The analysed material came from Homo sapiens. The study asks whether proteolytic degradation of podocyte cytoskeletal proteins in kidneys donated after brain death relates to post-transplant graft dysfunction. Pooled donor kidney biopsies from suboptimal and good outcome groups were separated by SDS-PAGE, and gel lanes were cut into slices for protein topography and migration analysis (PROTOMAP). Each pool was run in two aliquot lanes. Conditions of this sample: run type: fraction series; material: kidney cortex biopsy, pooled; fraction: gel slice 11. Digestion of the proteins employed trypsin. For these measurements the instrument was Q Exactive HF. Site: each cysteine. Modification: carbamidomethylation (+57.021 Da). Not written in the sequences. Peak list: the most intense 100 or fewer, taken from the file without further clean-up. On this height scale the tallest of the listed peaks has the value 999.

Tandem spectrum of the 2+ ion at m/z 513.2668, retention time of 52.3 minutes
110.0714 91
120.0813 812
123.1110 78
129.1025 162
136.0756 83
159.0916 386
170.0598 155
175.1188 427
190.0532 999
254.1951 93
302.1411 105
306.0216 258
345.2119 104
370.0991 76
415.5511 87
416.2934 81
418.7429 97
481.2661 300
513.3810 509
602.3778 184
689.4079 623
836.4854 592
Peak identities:
175.12 y(1) +R
416.29 y(3) +LK
602.38 y(4) +W
689.41 y(5) +S
345.21 y(5)²⁺
836.49 y(6) +F
418.74 y(6)²⁺
190.05 b(1) +[+42.0106]-M[+15.9949]
481.27 p-CH4SO²⁺
120.08 immonium F
159.09 immonium W
Candidate peptides:
  [+42.0106]-M[+15.9949]FSWLKR: 0.99
Calculated mass: 1024.5164 Da
Error: +2.6 ppm
Measured neutral mass: 1024.519 Da
Residues whose order the peaks leave open: L5-K6